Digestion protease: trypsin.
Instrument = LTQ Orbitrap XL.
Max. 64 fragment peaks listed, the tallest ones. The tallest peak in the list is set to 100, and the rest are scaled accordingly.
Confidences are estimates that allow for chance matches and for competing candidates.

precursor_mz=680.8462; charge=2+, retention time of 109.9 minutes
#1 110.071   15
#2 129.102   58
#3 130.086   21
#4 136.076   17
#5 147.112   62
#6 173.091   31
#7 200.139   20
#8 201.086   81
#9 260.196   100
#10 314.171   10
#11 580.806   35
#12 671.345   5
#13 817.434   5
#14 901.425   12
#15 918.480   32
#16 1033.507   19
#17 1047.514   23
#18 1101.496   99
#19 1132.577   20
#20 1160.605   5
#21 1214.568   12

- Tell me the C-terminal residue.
  Lysine, i.e. K.

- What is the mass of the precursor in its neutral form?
  1359.678 Da, where the mass equals 2 times (m/z − 1.00728).

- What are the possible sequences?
  1. AELESWRNDLK (prob. 0.99)

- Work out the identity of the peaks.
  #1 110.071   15 unknown
#2 129.102   58 y1-H2O+
#3 130.086   21 y1-NH3+
#4 136.076   17 unknown
#5 147.112   62 y1+
#6 173.091   31 a2+
#7 200.139   20 unknown
#8 201.086   81 b2+
#9 260.196   100 y2+
#10 314.171   10 b3+
#11 580.806   35 y9++
#12 671.345   5 unknown
#13 817.434   5 unknown
#14 901.425   12 unknown
#15 918.480   32 y7+
#16 1033.507   19 unknown
#17 1047.514   23 y8+
#18 1101.496   99 b9+
#19 1132.577   20 unknown
#20 1160.605   5 y9+
#21 1214.568   12 b10+

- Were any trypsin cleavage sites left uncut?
  No cut occurred after R7, so the count is 1.

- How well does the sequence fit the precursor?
  Error -0.3 ppm vs. calculated m/z 680.8464.

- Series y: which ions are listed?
  y1, y2, y7, y8 and y9.

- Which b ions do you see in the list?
  b2, b3, b9 and b10.